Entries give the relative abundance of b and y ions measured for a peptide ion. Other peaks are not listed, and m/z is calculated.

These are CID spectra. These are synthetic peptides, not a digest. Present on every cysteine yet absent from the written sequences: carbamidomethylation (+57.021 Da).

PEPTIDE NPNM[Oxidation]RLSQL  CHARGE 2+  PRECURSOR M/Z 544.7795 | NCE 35
{212.103, 6} [b2]
{260.160, 9} [y2]
{315.145, 1} [b5++]
{326.146, 3} [b3]
{347.193, 10} [y3]
{371.687, 2} [b6++]
{382.210, 1} [y6++]
{415.203, 8} [b7++]
{439.232, 28} [y7++]
{460.277, 5} [y4]
{473.181, 3} [b4]
{479.232, 76} [b8++]
{487.758, 100} [y8++]
{616.378, 12} [y5]
{629.282, 7} [b5]
{742.366, 25} [b6]
{763.413, 17} [y6]
{829.398, 22} [b7]
{877.456, 12} [y7]
{957.457, 3} [b8]
{974.509, 1} [y8]

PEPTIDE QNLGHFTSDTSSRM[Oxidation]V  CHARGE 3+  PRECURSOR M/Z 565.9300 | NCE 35
{211.115, 6} [y3++]
{243.109, 9} [b2]
{254.631, 7} [y4++]
{265.122, 2} [y2]
{298.147, 10} [y5++]
{348.671, 34} [y6++]
{356.193, 9} [b3]
{399.698, 8} [b7++]
{406.184, 14} [y7++]
{421.223, 21} [y3]
{443.214, 17} [b8++]
{449.700, 19} [y8++]
{500.224, 69} [y9++]
{500.728, 69} [b9++]
{508.255, 99} [y4]
{550.273, 43} [b5]
{551.252, 48} [b10++]
{573.758, 13} [y10++]
{594.768, 12} [b11++]
{595.287, 100} [y5]
{638.284, 8} [b12++]
{642.288, 7} [y11++]
{670.799, 31} [y12++]
{696.334, 61} [y6]
{697.342, 19} [b6]
{716.334, 15} [b13++]
{727.341, 62} [y13++]
{784.362, 11} [y14++]
{789.852, 18} [b14++]
{798.389, 8} [b7]
{811.361, 15} [y7]
{885.421, 7} [b8]
{898.393, 27} [y8]
{999.441, 13} [y9]
{1000.448, 9} [b9]
{1101.496, 3} [b10]
{1146.510, 5} [y10]

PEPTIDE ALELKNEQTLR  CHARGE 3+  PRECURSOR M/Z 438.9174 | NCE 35
{175.119, 1} [y1]
{185.128, 10} [b2]
{195.129, 1} [y3++]
{259.158, 1} [y4++]
{278.179, 1} [b5++]
{288.203, 1} [y2]
{314.171, 2} [b3]
{323.680, 1} [y5++]
{335.200, 1} [b6++]
{380.701, 1} [y6++]
{389.251, 2} [y3]
{399.721, 1} [b7++]
{427.255, 3} [b4]
{444.749, 1} [y7++]
{463.751, 1} [b8++]
{501.291, 14} [y8++]
{514.275, 1} [b9++]
{517.309, 1} [y4]
{555.350, 1} [b5]
{565.812, 100} [y9++]
{570.817, 1} [b10++]
{622.354, 1} [y10++]
{646.352, 1} [y5]
{669.393, 1} [b6]
{760.395, 1} [y6]
{798.436, 1} [b7]
{888.490, 1} [y7]
{926.494, 1} [b8]

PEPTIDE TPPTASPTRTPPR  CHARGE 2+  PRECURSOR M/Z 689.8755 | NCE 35
{199.108, 5} [b2]
{272.172, 18} [y2]
{296.160, 12} [b3]
{364.214, 2} [y6++]
{369.224, 98} [y3]
{397.208, 6} [b4]
{455.243, 3} [b9++]
{456.257, 12} [y8++]
{468.245, 17} [b5]
{470.272, 81} [y4]
{491.775, 19} [y9++]
{542.299, 14} [y10++]
{554.293, 6} [b11++]
{555.277, 27} [b6]
{590.825, 73} [y11++]
{602.820, 15} [b12++]
{626.373, 38} [y5]
{639.352, 100} [y12++]
{652.330, 45} [b7]
{753.378, 7} [b8]
{824.474, 24} [y7]
{909.479, 56} [b9]
{911.506, 35} [y8]
{982.543, 32} [y9]
{1010.527, 70} [b10]
{1083.591, 14} [y10]
{1180.643, 42} [y11]
{1204.632, 39} [b12]

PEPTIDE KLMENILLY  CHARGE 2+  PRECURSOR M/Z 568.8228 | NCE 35
{182.081, 29} [y1]
{242.186, 2} [b2]
{295.165, 47} [y2]
{365.202, 1} [b6++]
{373.227, 4} [b3]
{408.249, 11} [y3]
{421.744, 20} [b7++]
{478.286, 60} [b8++]
{502.269, 5} [b4]
{521.333, 4} [y4]
{616.312, 3} [b5]
{635.376, 2} [y5]
{729.396, 19} [b6]
{764.419, 3} [y6]
{842.480, 96} [b7]
{895.459, 1} [y7]
{955.565, 100} [b8]
{1008.543, 1} [y8]

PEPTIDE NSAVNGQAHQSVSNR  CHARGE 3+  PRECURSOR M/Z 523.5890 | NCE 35
{175.119, 2} [y1]
{202.082, 17} [b2]
{238.135, 1} [y4++]
{273.119, 18} [b3]
{289.162, 1} [y2]
{345.680, 1} [y6++]
{372.188, 13} [b4]
{376.194, 6} [y3]
{414.210, 3} [y7++]
{440.207, 5} [b9++]
{449.728, 11} [y8++]
{475.262, 4} [y4]
{504.236, 5} [b10++]
{513.757, 6} [y9++]
{542.268, 21} [y10++]
{543.252, 2} [b6]
{562.294, 1} [y5]
{597.286, 1} [b12++]
{599.290, 83} [y11++]
{640.803, 2} [b13++]
{648.824, 100} [y12++]
{671.311, 2} [b7]
{684.342, 92} [y13++]
{697.824, 2} [b14++]
{727.858, 5} [y14++]
{742.348, 2} [b8]
{827.412, 1} [y7]

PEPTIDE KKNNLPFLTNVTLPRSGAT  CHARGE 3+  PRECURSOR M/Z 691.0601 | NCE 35
{243.145, 1} [b4++]
{246.132, 1} [y5++]
{248.124, 1} [y3]
{257.197, 2} [b2]
{335.156, 1} [y4]
{348.214, 1} [b6++]
{351.201, 1} [y7++]
{371.240, 2} [b3]
{451.259, 1} [y9++]
{478.290, 7} [b8++]
{485.283, 3} [b4]
{491.257, 3} [y5]
{508.280, 3} [y10++]
{528.814, 12} [b9++]
{558.804, 7} [y11++]
{585.835, 26} [b10++]
{588.310, 78} [y6]
{598.367, 20} [b5]
{615.346, 9} [y12++]
{635.369, 58} [b11++]
{695.420, 1} [b6]
{701.394, 23} [y7]
{737.407, 17} [y14++]
{742.435, 34} [b13++]
{793.949, 11} [y15++]
{802.442, 100} [y8]
{842.488, 6} [b7]
{901.510, 24} [y9]
{912.528, 13} [b16++]
{941.039, 7} [b17++]
{955.572, 11} [b8]
{972.039, 8} [y18++]
{976.557, 42} [b18++]
{1015.553, 12} [y10]
{1056.620, 7} [b9]
{1116.601, 6} [y11]
{1170.663, 2} [b10]
{1229.685, 1} [y12]
{1269.731, 2} [b11]
{1370.779, 1} [b12]
{1473.806, 1} [y14]

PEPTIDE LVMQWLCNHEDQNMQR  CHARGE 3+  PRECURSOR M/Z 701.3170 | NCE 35
{213.160, 9} [b2]
{217.613, 1} [y3++]
{303.178, 1} [y2]
{338.663, 1} [y5++]
{344.200, 4} [b3]
{396.177, 1} [y6++]
{434.218, 2} [y3]
{472.259, 8} [b4]
{529.228, 7} [y8++]
{548.261, 9} [y4]
{586.249, 10} [y9++]
{591.781, 2} [b9++]
{656.302, 6} [b10++]
{658.338, 21} [b5]
{666.264, 78} [y10++]
{676.320, 7} [y5]
{713.816, 5} [b11++]
{722.806, 99} [y11++]
{771.422, 10} [b6]
{791.346, 5} [y6]
{834.867, 4} [b13++]
{879.875, 100} [y13++]
{900.387, 3} [b14++]
{920.389, 6} [y7]
{931.453, 2} [b7]
{994.930, 21} [y15++]
{1045.496, 1} [b8]
{1057.448, 1} [y8]
{1171.491, 1} [y9]
{1182.555, 1} [b9]
{1331.521, 1} [y10]
{1444.606, 1} [y11]
{1630.685, 1} [y12]

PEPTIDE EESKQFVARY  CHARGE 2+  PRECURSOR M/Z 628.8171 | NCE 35
{182.081, 1} [y1]
{259.092, 2} [b2]
{328.182, 5} [y5++]
{338.182, 11} [y2]
{346.124, 2} [b3]
{375.177, 1} [b6++]
{392.211, 2} [y6++]
{409.219, 41} [y3]
{424.711, 1} [b7++]
{456.259, 24} [y7++]
{460.230, 1} [b8++]
{474.219, 8} [b4]
{499.775, 97} [y8++]
{508.288, 35} [y4]
{538.280, 72} [b9++]
{564.296, 15} [y9++]
{602.278, 12} [b5]
{655.356, 87} [y5]
{749.346, 4} [b6]
{783.415, 100} [y6]
{848.415, 5} [b7]
{911.510, 8} [y7]
{919.452, 2} [b8]
{998.542, 13} [y8]
{1075.553, 3} [b9]
{1127.584, 1} [y9]

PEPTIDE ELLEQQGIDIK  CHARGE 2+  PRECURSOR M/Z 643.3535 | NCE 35
{243.134, 32} [b2]
{260.197, 30} [y2]
{356.218, 9} [b3]
{375.224, 100} [y3]
{401.227, 2} [y7++]
{465.748, 14} [y8++]
{485.261, 16} [b4]
{488.308, 15} [y4]
{522.290, 47} [y9++]
{545.329, 72} [y5]
{578.832, 4} [y10++]
{613.319, 13} [b5]
{673.388, 36} [y6]
{741.378, 12} [b6]
{798.399, 4} [b7]
{801.446, 65} [y7]
{911.483, 36} [b8]
{930.489, 59} [y8]
{1026.510, 24} [b9]
{1043.573, 33} [y9]
{1139.594, 22} [b10]
{1156.657, 1} [y10]

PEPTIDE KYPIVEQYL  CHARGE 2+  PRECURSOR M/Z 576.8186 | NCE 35
{292.166, 19} [b2]
{295.165, 29} [y2]
{301.189, 1} [b5++]
{365.710, 1} [b6++]
{389.218, 4} [b3]
{423.224, 13} [y3]
{429.740, 5} [b7++]
{502.302, 50} [b4]
{511.271, 100} [b8++]
{552.266, 51} [y4]
{601.371, 83} [b5]
{651.335, 27} [y5]
{730.413, 28} [b6]
{764.419, 3} [y6]
{858.472, 51} [b7]
{861.472, 45} [y7]
{1021.535, 36} [b8]
{1024.535, 1} [y8]

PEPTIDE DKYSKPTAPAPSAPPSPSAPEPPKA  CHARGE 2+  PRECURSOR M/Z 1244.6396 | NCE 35
{407.193, 5} [b3]
{412.255, 26} [y4]
{494.225, 6} [b4]
{541.298, 1} [y5]
{587.809, 1} [y12++]
{622.320, 14} [b5]
{623.327, 2} [y13++]
{638.351, 13} [y6]
{706.364, 1} [b14++]
{709.388, 4} [y7]
{715.370, 1} [y15++]
{719.372, 2} [b6]
{796.420, 1} [y8]
{798.407, 1} [b16++]
{799.415, 1} [y17++]
{820.420, 4} [b7]
{846.933, 1} [b17++]
{885.457, 1} [y19++]
{890.449, 2} [b18++]
{891.457, 36} [b8]
{893.473, 21} [y9]
{925.968, 1} [b19++]
{933.983, 4} [y20++]
{974.494, 1} [b20++]
{980.505, 6} [y10]
{988.510, 3} [b9]
{998.031, 11} [y21++]
{1039.016, 4} [b21++]
{1041.547, 14} [y22++]
{1059.547, 27} [b10]
{1077.557, 9} [y11]
{1087.542, 3} [b22++]
{1123.079, 10} [y23++]
{1156.600, 5} [b11]
{1174.610, 100} [y12]
{1187.126, 50} [y24++]
{1200.116, 18} [b24++]
{1245.647, 1} [y13]
{1314.669, 58} [b13]
{1332.679, 2} [y14]
{1411.722, 6} [b14]
{1429.732, 48} [y15]
{1500.769, 4} [y16]
{1508.774, 3} [b15]
{1595.806, 12} [b16]
{1597.822, 93} [y17]
{1668.859, 11} [y18]
{1692.859, 1} [b17]
{1769.907, 3} [y19]
{1779.891, 3} [b18]
{1850.928, 22} [b19]
{1866.960, 70} [y20]
{1947.981, 1} [b20]
{1995.055, 1} [y21]

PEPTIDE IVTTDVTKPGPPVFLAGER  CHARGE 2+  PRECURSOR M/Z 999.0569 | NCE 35
{304.162, 1} [y2]
{314.207, 1} [b3]
{361.183, 1} [y3]
{415.255, 1} [b4]
{432.220, 1} [y4]
{478.277, 1} [b9++]
{493.277, 1} [y9++]
{506.787, 1} [b10++]
{530.282, 4} [b5]
{545.304, 1} [y5]
{555.314, 1} [b11++]
{570.314, 1} [y11++]
{603.840, 1} [b12++]
{629.350, 4} [b6]
{634.362, 2} [y12++]
{653.374, 1} [b13++]
{684.885, 1} [y13++]
{692.373, 2} [y6]
{730.398, 3} [b7]
{734.420, 7} [y14++]
{783.451, 1} [b15++]
{791.933, 1} [y15++]
{842.457, 3} [y16++]
{847.480, 1} [b17++]
{858.493, 4} [b8]
{888.494, 1} [y8]
{892.981, 5} [y17++]
{942.515, 1} [y18++]
{955.546, 2} [b9]
{985.547, 4} [y9]
{1012.567, 1} [b10]
{1042.568, 4} [y10]
{1139.621, 100} [y11]
{1267.716, 7} [y12]
{1305.741, 1} [b13]
{1368.763, 9} [y13]
{1452.810, 1} [b14]
{1467.832, 2} [y14]
{1565.894, 1} [b15]
{1582.859, 1} [y15]
{1636.931, 1} [b16]
{1683.906, 1} [y16]
{1693.952, 1} [b17]
{1784.954, 1} [y17]
{1822.995, 1} [b18]

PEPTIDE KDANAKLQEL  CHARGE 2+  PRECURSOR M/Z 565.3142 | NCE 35
{244.129, 21} [b2]
{261.145, 10} [y2]
{314.674, 2} [b6++]
{315.166, 13} [b3]
{351.213, 1} [y6++]
{371.216, 48} [b7++]
{389.203, 13} [y3]
{408.235, 1} [y7++]
{429.209, 8} [b4]
{435.246, 20} [b8++]
{499.767, 62} [b9++]
{500.246, 100} [b5]
{501.267, 10} [y9++]
{502.287, 13} [y4]
{628.341, 48} [b6]
{630.382, 36} [y5]
{701.419, 31} [y6]
{741.425, 45} [b7]
{815.462, 23} [y7]
{869.484, 63} [b8]
{886.499, 56} [y8]
{998.527, 3} [b9]
{1001.526, 98} [y9]